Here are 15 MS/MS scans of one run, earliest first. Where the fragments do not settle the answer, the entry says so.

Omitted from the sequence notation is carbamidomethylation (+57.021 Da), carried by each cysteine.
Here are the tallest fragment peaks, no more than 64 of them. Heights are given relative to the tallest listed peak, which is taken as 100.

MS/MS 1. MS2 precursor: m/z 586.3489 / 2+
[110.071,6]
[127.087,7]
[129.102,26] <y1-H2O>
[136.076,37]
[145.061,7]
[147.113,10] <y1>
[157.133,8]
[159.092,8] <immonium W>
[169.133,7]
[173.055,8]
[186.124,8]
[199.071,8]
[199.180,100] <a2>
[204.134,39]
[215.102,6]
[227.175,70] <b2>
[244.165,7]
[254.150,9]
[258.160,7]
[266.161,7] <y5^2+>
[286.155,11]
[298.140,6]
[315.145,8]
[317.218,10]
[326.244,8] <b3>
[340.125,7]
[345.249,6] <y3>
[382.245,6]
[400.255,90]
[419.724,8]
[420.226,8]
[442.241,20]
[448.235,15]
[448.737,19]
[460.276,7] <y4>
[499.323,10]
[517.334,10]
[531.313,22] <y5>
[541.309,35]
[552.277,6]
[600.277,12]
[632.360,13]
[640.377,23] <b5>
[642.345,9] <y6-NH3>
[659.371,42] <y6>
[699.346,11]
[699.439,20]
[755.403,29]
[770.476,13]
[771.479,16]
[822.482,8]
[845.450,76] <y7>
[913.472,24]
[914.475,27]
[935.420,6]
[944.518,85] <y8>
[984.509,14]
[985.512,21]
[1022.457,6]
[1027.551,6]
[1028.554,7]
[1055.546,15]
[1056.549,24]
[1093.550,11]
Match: LIVWQADVVK isolated at M+1 [confident]

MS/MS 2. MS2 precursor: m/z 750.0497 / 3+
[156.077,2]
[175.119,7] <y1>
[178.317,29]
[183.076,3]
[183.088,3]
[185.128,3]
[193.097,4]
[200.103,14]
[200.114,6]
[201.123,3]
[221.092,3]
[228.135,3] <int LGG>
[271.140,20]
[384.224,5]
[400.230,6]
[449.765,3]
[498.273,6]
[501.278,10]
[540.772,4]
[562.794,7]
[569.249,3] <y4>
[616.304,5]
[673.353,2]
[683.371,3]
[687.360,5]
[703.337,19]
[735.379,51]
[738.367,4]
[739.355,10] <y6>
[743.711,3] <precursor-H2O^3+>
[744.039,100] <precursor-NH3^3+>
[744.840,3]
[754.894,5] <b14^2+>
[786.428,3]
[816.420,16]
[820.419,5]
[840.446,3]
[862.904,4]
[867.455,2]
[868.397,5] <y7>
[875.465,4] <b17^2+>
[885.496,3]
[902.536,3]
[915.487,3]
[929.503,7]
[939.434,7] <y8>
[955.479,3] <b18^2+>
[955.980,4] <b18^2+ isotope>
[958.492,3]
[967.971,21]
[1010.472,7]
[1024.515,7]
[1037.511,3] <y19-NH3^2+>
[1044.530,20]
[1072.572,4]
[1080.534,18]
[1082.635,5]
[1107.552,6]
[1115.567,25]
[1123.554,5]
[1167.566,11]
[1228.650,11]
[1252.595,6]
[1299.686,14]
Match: RLPLGGSRDDIQAEGIACYR isolated at M+1 [fairly confident]

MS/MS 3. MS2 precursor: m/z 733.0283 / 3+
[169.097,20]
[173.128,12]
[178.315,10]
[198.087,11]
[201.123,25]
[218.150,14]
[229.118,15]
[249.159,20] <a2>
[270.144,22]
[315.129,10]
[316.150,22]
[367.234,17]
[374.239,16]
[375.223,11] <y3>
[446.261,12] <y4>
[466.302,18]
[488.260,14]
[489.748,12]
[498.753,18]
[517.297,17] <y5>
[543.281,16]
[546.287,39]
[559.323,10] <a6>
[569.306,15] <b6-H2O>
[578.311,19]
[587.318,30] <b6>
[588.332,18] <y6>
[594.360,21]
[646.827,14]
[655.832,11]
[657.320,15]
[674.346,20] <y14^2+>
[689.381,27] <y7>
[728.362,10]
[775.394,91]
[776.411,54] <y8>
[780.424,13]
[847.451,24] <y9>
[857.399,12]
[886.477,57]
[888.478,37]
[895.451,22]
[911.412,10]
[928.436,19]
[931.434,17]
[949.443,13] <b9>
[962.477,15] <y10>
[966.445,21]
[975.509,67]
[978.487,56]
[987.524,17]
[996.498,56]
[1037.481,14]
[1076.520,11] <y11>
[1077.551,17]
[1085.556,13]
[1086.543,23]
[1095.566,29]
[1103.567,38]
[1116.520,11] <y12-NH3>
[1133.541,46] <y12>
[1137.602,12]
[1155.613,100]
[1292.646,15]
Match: IYGPGVTCTIGNDASTAAALDK isolated at M+2 [confident]

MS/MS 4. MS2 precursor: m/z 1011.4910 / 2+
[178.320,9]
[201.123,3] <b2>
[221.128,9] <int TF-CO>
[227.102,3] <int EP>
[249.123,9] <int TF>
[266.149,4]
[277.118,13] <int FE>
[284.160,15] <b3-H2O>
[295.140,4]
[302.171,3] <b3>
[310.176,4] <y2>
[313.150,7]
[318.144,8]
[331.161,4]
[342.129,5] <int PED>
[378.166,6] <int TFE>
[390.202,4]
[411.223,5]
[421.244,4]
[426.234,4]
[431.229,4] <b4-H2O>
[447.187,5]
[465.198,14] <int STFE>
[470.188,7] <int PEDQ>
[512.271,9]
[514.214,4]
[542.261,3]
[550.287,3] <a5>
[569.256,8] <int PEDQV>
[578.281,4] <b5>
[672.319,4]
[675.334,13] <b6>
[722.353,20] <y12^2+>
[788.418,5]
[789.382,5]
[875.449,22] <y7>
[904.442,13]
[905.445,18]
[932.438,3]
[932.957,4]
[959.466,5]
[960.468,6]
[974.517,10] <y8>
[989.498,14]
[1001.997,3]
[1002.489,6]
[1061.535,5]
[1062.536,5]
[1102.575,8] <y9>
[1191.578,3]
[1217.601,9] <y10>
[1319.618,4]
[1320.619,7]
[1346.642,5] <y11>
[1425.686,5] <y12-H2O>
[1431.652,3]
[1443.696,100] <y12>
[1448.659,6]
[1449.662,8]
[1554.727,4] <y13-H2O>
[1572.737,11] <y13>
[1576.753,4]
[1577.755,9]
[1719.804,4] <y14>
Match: ISTFEPEDQVTLYTSYK isolated at M+1 [confident]

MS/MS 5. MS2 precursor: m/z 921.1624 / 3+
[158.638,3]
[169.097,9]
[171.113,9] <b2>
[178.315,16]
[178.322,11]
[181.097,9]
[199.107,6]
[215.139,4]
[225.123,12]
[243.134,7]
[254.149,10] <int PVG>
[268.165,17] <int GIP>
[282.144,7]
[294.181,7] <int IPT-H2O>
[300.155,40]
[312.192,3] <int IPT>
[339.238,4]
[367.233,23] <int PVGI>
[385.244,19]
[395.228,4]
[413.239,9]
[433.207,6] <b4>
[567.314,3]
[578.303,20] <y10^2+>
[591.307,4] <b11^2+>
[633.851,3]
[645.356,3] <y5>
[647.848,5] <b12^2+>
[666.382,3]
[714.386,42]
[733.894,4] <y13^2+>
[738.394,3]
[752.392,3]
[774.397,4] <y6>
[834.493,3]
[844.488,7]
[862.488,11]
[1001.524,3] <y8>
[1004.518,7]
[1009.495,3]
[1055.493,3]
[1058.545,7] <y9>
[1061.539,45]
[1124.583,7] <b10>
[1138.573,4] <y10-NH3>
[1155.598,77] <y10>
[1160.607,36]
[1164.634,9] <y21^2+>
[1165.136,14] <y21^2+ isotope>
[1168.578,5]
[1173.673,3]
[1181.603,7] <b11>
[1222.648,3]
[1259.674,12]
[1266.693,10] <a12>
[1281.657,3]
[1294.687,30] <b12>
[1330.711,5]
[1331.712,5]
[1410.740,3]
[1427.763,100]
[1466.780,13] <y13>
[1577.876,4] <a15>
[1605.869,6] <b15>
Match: VAFDPNQRPVGIPTIPGNLEQLQEK isolated at M+1 [tentative]; alternatively VAFDPNQRPVGIPTLPGNLEQLQEK isolated at M+1 [tentative]

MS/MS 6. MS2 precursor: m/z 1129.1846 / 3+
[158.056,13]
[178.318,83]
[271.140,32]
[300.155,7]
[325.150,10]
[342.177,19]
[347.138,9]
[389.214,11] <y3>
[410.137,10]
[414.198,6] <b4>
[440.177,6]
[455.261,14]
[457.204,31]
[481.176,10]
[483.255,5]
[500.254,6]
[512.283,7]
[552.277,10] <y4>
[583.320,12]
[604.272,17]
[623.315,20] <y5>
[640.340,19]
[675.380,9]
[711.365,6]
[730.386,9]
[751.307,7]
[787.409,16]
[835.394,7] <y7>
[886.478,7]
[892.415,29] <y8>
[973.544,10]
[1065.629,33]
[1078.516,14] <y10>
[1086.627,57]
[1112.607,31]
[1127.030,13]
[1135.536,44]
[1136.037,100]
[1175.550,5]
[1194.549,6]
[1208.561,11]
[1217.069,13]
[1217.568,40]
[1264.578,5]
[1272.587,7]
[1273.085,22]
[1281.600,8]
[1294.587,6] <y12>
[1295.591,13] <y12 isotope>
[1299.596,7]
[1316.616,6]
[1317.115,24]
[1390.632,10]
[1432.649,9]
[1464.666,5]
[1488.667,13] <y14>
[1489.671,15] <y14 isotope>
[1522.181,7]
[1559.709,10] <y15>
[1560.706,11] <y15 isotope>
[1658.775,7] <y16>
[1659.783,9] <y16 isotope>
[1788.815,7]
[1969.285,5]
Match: NLADFM[Oxidation]AQYPDTNVEVAGHTDSVGPDAYNQK isolated at M+2 [fairly confident]

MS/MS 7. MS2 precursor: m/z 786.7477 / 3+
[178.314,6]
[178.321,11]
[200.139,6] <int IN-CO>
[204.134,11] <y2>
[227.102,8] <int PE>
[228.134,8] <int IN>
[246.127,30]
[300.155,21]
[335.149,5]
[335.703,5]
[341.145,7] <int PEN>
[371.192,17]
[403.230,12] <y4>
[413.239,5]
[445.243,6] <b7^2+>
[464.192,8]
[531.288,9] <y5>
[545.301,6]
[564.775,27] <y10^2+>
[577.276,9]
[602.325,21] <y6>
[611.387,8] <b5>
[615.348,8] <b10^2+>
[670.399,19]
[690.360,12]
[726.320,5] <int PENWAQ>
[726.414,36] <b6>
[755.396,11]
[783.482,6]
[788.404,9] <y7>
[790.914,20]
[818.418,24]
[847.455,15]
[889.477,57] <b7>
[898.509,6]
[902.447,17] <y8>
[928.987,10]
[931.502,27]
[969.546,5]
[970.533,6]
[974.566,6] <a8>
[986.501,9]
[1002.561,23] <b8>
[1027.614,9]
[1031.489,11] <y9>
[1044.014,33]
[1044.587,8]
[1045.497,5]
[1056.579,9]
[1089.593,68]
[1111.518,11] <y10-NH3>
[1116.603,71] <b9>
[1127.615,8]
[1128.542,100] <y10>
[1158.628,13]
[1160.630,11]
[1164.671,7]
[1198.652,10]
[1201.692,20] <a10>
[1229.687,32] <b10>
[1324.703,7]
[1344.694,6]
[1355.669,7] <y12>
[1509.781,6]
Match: LRELVDYINLPENWAQAQGK isolated at M+1 [confident]

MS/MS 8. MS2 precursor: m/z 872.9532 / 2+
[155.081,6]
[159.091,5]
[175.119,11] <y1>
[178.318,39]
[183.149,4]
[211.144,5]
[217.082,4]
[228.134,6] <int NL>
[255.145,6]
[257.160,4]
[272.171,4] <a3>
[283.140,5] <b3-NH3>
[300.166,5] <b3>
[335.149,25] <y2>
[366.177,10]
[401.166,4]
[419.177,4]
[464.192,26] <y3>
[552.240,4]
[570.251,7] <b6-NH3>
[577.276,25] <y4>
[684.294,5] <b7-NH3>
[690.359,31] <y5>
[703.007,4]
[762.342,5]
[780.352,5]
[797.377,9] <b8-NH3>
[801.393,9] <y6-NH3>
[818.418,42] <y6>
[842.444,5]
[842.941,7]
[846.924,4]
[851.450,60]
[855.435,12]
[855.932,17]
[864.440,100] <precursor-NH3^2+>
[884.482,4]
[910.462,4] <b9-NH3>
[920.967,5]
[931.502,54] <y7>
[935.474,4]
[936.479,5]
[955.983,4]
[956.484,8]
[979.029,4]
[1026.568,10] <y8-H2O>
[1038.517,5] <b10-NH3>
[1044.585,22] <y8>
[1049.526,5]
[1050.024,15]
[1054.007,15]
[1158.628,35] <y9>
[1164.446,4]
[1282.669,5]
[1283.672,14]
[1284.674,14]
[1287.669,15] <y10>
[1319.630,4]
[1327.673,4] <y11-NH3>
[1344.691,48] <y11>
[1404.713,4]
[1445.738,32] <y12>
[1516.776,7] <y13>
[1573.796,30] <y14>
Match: [Carbamyl]-KGATGENLLQLLECR [fairly confident]

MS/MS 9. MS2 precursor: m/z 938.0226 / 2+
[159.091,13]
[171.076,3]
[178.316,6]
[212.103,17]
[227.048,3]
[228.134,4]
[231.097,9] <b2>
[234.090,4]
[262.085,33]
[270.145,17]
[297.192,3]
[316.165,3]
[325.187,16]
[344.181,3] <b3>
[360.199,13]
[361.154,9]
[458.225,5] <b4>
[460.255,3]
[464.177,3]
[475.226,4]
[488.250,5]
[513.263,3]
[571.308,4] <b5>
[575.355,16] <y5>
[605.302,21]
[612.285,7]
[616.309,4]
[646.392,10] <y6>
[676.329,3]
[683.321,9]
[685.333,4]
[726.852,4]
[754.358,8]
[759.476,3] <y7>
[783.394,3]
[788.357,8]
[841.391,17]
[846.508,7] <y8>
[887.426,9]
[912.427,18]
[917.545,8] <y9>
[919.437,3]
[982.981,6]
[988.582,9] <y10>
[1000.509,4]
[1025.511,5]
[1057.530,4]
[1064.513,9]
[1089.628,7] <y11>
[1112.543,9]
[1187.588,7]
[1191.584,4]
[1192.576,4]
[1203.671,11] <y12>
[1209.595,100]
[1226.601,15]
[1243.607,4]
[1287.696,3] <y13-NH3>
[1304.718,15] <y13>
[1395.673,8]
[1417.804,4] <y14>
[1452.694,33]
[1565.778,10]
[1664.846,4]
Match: TELNLTNTAASIAPFAIK [fairly confident]

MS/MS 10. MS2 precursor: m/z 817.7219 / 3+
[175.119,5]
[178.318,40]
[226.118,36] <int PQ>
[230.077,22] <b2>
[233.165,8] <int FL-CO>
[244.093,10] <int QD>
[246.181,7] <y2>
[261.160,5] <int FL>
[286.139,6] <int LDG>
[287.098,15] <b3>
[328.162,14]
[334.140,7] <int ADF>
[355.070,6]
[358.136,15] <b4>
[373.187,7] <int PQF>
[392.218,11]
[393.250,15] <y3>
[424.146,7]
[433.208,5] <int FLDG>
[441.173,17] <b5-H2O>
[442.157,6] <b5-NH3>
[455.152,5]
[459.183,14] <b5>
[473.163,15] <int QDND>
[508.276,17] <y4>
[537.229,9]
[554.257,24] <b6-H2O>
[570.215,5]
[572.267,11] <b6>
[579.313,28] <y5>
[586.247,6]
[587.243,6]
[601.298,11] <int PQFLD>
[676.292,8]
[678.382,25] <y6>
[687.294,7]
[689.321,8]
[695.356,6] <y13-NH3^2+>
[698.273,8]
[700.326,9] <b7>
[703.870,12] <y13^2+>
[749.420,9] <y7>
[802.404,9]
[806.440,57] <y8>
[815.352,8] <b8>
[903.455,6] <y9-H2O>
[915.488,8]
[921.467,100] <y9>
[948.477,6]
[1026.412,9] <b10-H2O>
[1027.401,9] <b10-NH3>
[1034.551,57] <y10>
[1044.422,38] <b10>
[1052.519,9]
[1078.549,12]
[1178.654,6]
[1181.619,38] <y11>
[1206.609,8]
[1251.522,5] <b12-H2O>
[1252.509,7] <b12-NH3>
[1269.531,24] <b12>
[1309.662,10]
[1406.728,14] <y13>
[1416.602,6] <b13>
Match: NDGATIQDNDPQFLDGAVADFVK isolated at M+1 [confident]

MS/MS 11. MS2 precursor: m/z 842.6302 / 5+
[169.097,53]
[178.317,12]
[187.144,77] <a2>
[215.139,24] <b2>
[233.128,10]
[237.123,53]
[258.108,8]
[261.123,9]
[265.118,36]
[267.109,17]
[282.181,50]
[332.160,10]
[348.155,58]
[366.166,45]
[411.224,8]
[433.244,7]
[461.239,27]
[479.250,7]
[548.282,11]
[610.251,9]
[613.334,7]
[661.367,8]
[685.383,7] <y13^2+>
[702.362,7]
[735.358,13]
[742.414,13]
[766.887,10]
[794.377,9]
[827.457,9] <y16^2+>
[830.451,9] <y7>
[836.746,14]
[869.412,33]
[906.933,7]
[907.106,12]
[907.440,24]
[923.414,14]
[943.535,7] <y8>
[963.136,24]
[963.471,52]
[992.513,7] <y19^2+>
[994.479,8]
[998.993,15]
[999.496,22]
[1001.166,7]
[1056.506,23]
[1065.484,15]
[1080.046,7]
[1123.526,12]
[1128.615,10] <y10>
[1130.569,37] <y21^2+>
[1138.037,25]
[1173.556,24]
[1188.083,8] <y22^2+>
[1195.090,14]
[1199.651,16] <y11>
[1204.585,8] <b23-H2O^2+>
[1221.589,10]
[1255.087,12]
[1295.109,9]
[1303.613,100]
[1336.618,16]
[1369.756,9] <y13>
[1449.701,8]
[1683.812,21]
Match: TIAGEIGSSTMPHKVNPIDFENSEGNLGIANALFQHLASK isolated at M+1 [fairly confident]

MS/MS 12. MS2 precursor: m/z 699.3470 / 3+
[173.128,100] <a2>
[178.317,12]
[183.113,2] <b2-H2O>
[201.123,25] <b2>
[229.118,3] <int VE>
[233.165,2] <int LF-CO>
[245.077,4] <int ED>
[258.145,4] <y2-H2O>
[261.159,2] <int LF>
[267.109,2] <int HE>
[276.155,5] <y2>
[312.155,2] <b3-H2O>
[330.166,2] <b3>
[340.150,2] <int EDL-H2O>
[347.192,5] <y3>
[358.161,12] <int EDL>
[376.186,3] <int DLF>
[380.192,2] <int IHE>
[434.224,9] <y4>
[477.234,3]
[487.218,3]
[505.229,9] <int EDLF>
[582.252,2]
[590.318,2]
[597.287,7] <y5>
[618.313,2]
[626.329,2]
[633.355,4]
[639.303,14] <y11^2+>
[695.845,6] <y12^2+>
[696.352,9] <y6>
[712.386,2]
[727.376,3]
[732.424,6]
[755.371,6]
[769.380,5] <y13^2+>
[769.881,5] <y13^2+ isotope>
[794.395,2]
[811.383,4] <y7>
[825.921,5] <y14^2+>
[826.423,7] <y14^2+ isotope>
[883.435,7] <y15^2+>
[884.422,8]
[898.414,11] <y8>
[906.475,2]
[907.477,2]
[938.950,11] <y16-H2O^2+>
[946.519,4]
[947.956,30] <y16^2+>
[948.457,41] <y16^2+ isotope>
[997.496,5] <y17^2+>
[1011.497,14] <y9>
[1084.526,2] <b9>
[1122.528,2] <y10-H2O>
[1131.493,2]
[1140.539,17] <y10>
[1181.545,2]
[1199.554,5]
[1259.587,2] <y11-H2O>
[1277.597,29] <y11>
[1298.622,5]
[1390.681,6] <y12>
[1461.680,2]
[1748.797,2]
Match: TVEDLFIHELSDVYSAEK isolated at M+1 [confident]

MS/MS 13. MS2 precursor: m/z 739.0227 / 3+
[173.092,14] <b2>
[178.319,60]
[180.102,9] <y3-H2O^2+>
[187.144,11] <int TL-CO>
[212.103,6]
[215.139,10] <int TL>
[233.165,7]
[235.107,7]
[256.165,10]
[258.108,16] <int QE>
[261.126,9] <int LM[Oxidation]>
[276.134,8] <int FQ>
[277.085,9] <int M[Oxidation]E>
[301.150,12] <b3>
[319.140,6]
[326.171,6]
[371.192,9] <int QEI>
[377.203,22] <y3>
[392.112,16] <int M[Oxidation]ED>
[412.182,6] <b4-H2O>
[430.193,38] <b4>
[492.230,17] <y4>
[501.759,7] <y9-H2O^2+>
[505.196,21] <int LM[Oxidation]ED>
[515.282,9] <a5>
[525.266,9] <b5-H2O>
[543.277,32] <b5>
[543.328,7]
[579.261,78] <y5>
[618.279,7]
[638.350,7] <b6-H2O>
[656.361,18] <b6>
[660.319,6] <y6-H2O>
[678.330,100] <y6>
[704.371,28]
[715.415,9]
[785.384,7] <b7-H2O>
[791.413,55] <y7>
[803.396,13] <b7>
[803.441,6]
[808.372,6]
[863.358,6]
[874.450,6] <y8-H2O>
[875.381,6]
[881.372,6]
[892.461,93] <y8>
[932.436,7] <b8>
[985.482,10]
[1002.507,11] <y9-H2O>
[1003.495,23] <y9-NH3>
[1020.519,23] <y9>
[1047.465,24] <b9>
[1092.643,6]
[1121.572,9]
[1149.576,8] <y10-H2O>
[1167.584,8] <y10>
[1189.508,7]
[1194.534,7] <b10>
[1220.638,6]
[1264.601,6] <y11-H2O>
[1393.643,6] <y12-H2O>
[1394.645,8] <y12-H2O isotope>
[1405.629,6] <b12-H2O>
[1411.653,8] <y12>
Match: TAQEILM[Oxidation]EDFQTLVSDTEK isolated at M+1 [confident]

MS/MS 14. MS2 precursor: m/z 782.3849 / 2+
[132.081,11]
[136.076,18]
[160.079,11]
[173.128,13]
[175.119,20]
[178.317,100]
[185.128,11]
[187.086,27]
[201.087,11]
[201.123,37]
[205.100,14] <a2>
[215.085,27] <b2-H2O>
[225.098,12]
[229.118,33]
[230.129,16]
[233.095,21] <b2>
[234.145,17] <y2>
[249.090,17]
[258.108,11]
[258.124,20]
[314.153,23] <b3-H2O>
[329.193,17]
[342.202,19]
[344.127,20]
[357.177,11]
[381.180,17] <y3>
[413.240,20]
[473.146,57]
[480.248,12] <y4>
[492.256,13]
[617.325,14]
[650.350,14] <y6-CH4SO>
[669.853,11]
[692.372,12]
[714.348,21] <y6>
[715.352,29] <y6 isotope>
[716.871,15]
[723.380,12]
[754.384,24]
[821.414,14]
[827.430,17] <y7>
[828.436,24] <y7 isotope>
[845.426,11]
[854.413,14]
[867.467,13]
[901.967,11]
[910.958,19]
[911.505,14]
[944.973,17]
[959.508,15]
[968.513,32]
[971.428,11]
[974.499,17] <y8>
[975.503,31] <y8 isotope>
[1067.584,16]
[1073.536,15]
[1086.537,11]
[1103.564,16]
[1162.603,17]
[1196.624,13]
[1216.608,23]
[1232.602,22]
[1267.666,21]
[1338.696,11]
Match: MTVEQFISFVM[Oxidation]SK isolated at M+1 [tentative]; alternatively MTVEQFLSFVM[Oxidation]SK isolated at M+1 [tentative]

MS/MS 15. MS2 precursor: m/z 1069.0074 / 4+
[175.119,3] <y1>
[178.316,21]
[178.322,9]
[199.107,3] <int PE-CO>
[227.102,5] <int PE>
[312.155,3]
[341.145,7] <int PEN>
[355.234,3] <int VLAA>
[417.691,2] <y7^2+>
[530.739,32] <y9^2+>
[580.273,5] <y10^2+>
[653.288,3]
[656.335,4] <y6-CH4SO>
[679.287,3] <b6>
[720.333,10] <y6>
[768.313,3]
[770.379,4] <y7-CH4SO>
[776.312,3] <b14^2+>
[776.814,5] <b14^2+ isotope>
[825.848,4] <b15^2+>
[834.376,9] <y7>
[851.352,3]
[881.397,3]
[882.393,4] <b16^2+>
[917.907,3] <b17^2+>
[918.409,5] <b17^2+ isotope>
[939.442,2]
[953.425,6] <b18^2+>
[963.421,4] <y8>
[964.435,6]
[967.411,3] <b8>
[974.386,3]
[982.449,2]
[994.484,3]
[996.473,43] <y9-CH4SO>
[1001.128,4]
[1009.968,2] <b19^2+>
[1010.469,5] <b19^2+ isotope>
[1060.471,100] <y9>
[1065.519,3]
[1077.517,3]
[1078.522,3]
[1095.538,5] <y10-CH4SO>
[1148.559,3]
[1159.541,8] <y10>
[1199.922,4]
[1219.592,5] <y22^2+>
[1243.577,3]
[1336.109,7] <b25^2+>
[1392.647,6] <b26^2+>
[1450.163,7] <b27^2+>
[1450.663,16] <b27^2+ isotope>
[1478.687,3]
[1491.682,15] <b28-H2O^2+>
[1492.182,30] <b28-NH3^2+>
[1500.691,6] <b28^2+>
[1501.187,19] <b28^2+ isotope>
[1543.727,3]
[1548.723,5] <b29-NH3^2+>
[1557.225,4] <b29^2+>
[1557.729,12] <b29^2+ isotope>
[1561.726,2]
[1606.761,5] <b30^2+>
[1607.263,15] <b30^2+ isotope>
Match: GACNYLCKPADADDVLAALLSEHADLDTLVPENPM[Oxidation]SVDR isolated at M+1 [fairly confident]

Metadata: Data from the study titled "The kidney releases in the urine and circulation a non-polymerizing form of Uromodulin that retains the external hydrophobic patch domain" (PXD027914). Recorded for this sample: organism: Homo sapiens; method: Orbitrap Fusion Lumos, trypsin digest, EThcD. Protease: trypsin. Fragmentation method: HCD.